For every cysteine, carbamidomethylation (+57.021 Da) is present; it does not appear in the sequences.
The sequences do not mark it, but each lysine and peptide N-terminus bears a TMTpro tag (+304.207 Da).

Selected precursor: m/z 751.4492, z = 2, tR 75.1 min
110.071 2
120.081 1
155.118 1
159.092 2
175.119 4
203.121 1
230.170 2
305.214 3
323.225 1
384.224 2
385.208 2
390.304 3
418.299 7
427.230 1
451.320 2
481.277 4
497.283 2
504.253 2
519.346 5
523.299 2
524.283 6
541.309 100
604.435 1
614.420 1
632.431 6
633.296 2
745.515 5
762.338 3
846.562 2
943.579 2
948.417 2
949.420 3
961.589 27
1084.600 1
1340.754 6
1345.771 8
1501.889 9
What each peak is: y1 = 175.119 | y5 = 541.309 | y10 = 1084.600 | b1 = 418.299 | b2 = 519.346 | b3 = 632.431 | b4 = 745.515 | b5 = 846.562 | b6 = 961.589 | y4-NH3 = 427.230 | y5-H2O = 523.299 | y5-NH3 = 524.283 | b3-H2O = 614.420 | b6-H2O = 943.579 | a1 = 390.304 | a3 = 604.435 | prec = 1501.889 | intact tag = 305.214
Suggested sequence: LTLLTDPPTAR
How sure: confident
Lower-ranked matches: none close
Modifications: only the fixed ones
Formula: C61[13C]7H117N15[15N]2O20
Calculated mass: 1500.8836 Da
Explained intensity: 80%
Protein match: Vacuolar protein sorting-associated protein 11 homolog (Vps11, D3ZTB4)
Protein's organism: Rattus norvegicus
Precursor neutral mass: 1500.884 Da
Residues whose order the peaks leave open: P7-A10

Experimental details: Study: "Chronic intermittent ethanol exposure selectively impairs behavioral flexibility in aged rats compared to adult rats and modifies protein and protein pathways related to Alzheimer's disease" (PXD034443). This sample is of Rattus norvegicus origin. Experimental condition: material: hippocampus; time: young adult (8 weeks old at start); tmt mix: ethanol gavage and water gavage rats; fraction: 13. Digestion of the proteins employed trypsin. Which instrument? Q Exactive HF.